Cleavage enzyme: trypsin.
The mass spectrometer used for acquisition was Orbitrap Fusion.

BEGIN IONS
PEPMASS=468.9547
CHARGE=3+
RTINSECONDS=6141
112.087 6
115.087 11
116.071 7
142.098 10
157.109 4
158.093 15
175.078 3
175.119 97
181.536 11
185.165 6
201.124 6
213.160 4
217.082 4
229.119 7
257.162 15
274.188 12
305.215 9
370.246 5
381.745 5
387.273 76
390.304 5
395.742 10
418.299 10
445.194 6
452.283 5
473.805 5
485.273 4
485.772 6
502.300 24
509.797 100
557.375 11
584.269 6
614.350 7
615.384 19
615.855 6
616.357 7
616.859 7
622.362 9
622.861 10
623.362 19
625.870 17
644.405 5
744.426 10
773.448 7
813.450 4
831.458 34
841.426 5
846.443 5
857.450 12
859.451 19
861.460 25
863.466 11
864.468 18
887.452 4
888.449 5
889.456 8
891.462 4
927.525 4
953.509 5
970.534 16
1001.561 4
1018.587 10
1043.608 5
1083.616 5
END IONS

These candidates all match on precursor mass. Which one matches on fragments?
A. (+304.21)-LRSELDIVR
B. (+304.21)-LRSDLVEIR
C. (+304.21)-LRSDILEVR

Chosen: A ((+304.21)-LRSELDIVR). Matched b and y fragment ions: 12 for A, 4 for B and 5 for C.

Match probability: 0.99
Ions assigned:
  112.087 immonium R-NH3
  157.109 y_1-H2O
  158.093 y_1-NH3
  175.119 y_1
  185.165 int IV-CO
  201.124 int LD-CO
  213.160 int IV
  217.082 int SE
  229.119 int LD
  257.162 y_2-NH3
  274.188 y_2
  305.215 tag ion
  370.246 y_3-NH3
  387.273 y_3
  390.304 a_1
  395.742 b_4++
  418.299 b_1
  445.194 int SELD
  452.283 b_5++
  485.273 y_4-NH3
  485.772 y_8-NH3++
  502.300 y_4
  509.797 b_6++
  557.375 b_2-NH3
  615.384 y_5
  644.405 b_3-NH3
  744.426 y_6
  773.448 b_4-NH3
  813.450 y_7-H2O
  831.458 y_7
  970.534 y_8-NH3
  1001.561 b_6-NH3
  1018.587 b_6